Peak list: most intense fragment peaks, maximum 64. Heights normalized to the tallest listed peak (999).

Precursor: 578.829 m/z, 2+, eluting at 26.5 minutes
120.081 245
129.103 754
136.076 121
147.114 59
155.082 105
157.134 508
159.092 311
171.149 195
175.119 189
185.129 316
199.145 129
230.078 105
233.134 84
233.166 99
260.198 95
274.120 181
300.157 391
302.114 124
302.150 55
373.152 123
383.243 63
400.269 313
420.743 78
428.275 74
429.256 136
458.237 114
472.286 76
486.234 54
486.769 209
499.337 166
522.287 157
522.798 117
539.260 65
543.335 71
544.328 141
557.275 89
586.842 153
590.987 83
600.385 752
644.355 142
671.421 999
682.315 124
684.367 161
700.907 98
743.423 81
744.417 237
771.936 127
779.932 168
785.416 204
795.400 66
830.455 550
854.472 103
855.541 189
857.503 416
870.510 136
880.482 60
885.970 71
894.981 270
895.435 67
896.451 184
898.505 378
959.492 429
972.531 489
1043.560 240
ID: LADWATVPRK (prob. 99%)
Modifications: none; Calculated mass: 1155.6400 Da; Matched intensity: 53%; Cleavages seen: 8 of 9; Protein match: Probable transaldolase (tal, A0A1M6KCQ2); Position in protein: 206-215; Termini: one end was not made by the enzyme
Marked peaks:
  129.103 y1-18
  147.114 y1
  157.134 a2
  159.092 W immonium
  185.129 b2
  274.120 internal DW-28
  300.157 b3
  302.114 internal DW
  373.152 internal ADW
  383.243 y3-17
  400.269 y3
  420.743 y7-17(2+)
  429.256 y7(2+)
  486.234 b4
  486.769 y8(2+)
  499.337 y4
  522.287 y9(2+)
  539.260 b5-18
  557.275 b5
  600.385 y5
  671.421 y6
  857.503 y7
  972.531 y8
  1043.560 y9

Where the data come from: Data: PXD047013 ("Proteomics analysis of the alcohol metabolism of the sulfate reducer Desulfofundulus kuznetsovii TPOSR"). This one is from Desulfofundulus sp. TPOSR. Sample conditions: strain: TPOSR (DSM 110707); genome: GCF_011393055.1; material: cells; treatment: lactate (20 mM) as electron donor; time: mid-exponential phase. Protein digestion was performed with trypsin. Measured on Orbitrap Exploris 480 (HCD).